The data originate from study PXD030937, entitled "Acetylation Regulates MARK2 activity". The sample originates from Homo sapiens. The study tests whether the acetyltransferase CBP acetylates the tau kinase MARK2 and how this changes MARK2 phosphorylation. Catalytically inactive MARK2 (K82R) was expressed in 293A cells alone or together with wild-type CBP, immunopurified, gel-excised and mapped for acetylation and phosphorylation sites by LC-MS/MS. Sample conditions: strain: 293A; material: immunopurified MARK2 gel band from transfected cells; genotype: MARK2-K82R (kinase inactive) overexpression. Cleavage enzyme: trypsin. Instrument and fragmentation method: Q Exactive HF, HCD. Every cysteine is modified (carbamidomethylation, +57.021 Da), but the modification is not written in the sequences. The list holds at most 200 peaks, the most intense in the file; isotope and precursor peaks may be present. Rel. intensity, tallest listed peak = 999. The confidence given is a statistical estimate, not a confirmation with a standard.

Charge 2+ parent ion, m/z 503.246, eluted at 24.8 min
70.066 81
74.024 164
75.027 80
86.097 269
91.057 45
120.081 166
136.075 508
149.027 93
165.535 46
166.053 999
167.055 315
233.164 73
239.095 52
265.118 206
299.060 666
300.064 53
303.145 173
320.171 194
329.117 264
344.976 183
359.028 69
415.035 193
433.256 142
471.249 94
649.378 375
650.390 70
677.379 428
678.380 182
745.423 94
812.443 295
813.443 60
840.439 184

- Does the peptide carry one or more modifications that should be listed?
  Yes. To report: oxidation on M7.

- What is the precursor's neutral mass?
  From (m/z − 1.00728) × 2 we get 1004.477 Da.

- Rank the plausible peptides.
  YRIPFYM[Oxidation] (prob. 98%)

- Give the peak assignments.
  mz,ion
70.066,imm P
86.097,imm L/I
120.081,imm F
136.075,imm Y
166.053,y1
167.055,y1 iso1
265.118,y2-CH4SO
303.145,b2-NH3
320.171,b2
329.117,y2
433.256,b3
471.249,prec-CH4SO^2
649.378,a5
677.379,b5
678.380,b5 iso1
812.443,a6
813.443,a6 iso1
840.439,b6